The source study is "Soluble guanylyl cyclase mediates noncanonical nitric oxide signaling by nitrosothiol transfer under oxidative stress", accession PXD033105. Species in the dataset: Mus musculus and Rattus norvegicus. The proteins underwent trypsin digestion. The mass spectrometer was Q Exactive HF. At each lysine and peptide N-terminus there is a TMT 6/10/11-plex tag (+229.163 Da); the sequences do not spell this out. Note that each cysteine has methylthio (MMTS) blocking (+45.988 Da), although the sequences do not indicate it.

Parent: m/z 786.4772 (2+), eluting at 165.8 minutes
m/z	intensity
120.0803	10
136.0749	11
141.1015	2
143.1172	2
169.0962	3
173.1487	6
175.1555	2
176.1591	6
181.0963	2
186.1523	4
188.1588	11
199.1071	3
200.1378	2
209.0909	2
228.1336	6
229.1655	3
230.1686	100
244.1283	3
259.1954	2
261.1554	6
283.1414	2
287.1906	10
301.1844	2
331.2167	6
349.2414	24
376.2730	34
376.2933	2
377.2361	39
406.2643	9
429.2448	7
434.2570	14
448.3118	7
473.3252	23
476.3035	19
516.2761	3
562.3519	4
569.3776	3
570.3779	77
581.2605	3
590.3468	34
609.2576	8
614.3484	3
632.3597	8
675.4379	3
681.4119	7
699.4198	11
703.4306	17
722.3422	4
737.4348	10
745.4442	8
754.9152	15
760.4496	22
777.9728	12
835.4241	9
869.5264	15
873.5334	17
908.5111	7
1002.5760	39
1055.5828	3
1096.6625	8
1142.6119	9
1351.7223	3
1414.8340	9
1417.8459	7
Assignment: FVNLGIEPPK
Match probability: 99%
Modified residues: only the fixed ones
Molecular formula: C69[13C]8H124N14[15N]2O18
Precursor error: -5.7 ppm
Backbone bonds with an ion: 9 of 9
Measured neutral mass: 1570.940 Da
Interpreted peaks:
immonium F 120.0803
NL-CO internal 200.1378
NL internal 228.1336
tag ion 230.1686
a(1) 349.2414
y(1) 376.2730
b(1) 377.2361
a(2) 448.3118
y(2) 473.3252
b(2) 476.3035
a(3) 562.3519
y(3) 570.3779
b(3) 590.3468
a(4) 675.4379
y(4)-H2O 681.4119
y(4) 699.4198
b(4) 703.4306
b(5) 760.4496
y(6) 869.5264
b(6) 873.5334
b(7) 1002.5760